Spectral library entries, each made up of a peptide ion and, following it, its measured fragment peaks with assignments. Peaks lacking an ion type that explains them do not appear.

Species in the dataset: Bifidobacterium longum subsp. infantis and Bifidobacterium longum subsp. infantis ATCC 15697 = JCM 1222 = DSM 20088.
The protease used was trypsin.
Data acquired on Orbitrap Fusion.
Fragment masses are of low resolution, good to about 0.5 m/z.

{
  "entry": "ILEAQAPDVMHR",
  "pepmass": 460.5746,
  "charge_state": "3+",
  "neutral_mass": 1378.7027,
  "mz_array": [199.19,227.16,356.24,377.76,413.27,427.37,512.78,568.28,577.33,633.86,754.42,755.39],
  "intensity_array": [132,138,30,32,28,21,121,128,999,141,36,18],
  "annotation": ["a_2","b_2","b_3","y_6^2","y_7^2","b_4","y_9^2","y_10-H2O^2","y_10^2","y_11^2","y_6","y_6 13C"]
}
Confidence: confident, 99%

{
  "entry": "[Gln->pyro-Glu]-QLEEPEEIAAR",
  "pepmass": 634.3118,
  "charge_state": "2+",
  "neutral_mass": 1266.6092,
  "mz_array": [246.15,317.23,354.15,393.27,430.32,431.32,455.26,457.71,465.24,483.22,484.21,522.28,559.39,785.49,786.47,838.37,839.36,914.52,915.54,951.45,1022.51,1093.55,1094.52],
  "intensity_array": [59,157,76,31,95,12,26,46,28,357,63,30,32,999,383,76,28,42,20,186,91,36,23],
  "annotation": ["y_2","y_3","b_3","y_7^2","y_4","y_4 13C","a_4","y_8^2","b_4-H2O","b_4","b_4 13C","y_9^2","y_5","y_7","y_7 13C","b_7","b_7 13C","y_8","y_8 13C","b_8","b_9","b_10","b_10 13C"]
}
Confidence: confident, 99%

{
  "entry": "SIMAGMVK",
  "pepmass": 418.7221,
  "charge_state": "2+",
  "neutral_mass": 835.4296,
  "mz_array": [173.17,201.16,318.74,332.20,403.26,409.76,434.30,505.36,506.33,636.41,637.30,690.34],
  "intensity_array": [319,228,30,37,31,39,52,111,26,999,282,13],
  "annotation": ["a_2","b_2","y_6^2","b_3","b_4","p-H2O^2","y_4","y_5","y_5 13C","y_6","y_6 13C","b_7"]
}
Confidence: confident, 99%

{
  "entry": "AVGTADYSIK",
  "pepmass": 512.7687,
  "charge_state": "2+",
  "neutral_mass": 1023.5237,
  "mz_array": [171.15,311.21,347.28,400.23,503.81,625.38,696.43,697.40,797.46,798.51,836.48,854.51,855.47,878.48],
  "intensity_array": [102,32,18,27,688,59,159,59,43,26,28,999,417,27],
  "annotation": ["b_2","b_4-H2O","y_3","b_5","p-H2O^2","y_5","y_6","y_6 13C","y_7","y_7 13C","y_8-H2O","y_8","y_8 13C","b_9"]
}
Confidence: confident, 98%

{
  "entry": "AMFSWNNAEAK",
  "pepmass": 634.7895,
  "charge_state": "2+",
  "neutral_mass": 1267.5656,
  "mz_array": [203.08,218.13,329.14,347.20,350.20,409.16,418.22,437.20,532.28,533.31,533.80,595.33,599.27,605.28,606.29,623.27,624.20,625.82,646.36,647.33,719.30,720.29,737.33,832.46,833.44,851.34,901.47,905.43,919.49,920.47,922.43,923.34,1033.47,1034.46,1035.44,1051.49,1052.47,1066.56,1067.58,1105.51,1122.51,1123.52],
  "intensity_array": [59,54,36,66,80,21,57,98,124,28,999,24,27,117,32,77,15,193,368,123,16,16,34,421,202,15,28,40,646,275,55,20,27,56,17,130,47,466,213,29,75,31],
  "annotation": ["b_2","y_2","y_3-H2O","y_3","b_3","a_4","y_4","b_4","y_5","y_5 13C","y_9^2","a_5","y_10^2","b_5-H2O","b_5-H2O 13C","b_5","b_5 13C","p-H2O^2","y_6","y_6 13C","b_6-H2O","b_6-NH3","b_6","y_7","y_7 13C","b_7","y_8-H2O","b_8-NH3","y_8","y_8 13C","b_8","b_8 13C","b_9-H2O","b_9-NH3","b_9-NH3 13C","b_9","b_9 13C","y_9","y_9 13C","b_10-NH3","b_10","b_10 13C"]
}
Confidence: confident, 99%